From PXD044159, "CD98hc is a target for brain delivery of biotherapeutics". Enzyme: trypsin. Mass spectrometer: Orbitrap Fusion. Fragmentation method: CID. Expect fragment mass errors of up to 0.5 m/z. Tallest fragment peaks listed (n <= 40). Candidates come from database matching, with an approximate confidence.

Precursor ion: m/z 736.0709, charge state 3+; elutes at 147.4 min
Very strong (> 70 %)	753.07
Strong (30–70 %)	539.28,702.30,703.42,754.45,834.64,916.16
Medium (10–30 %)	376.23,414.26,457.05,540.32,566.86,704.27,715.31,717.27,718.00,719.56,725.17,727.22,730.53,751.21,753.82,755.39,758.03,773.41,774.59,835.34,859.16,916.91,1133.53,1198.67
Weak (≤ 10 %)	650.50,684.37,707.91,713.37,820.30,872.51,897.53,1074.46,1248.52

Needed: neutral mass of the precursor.
2205.191 Da. Working: subtract the proton mass 1.00728 from the m/z, then multiply by 3.

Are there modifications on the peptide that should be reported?
Yes; a TMT 6/10/11-plex tag on the N-terminus and a TMT 6/10/11-plex tag on K15.

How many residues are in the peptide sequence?
15 residues long.

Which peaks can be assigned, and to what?
- y1, 376.23
- y2, 539.28
- y3, 702.30
- y4, 773.41
- y6, 1074.46
- y10++, 727.22
- b2, 414.26
- b5, 754.45
- b9++, 566.86
- b11++, 717.27
- b12++, 753.07
- b13++, 834.64
- b14++, 916.16
- y3-H2O, 684.37
- y2 13C, 540.32
- y4 13C, 774.59

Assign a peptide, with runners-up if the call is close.
[TMT6plex]-ALPENPPAIDWAYYK[TMT6plex]
Probability: 99%

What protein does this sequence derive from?
ATP synthase peripheral stalk subunit d, mitochondrial (ATP5PD, O75947), residues 44 to 58.

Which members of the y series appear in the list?
y1, y2, y3, y4, y6 and y10.

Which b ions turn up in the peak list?
b2, b5, b9, b11, b12, b13 and b14.

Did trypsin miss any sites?
No, none.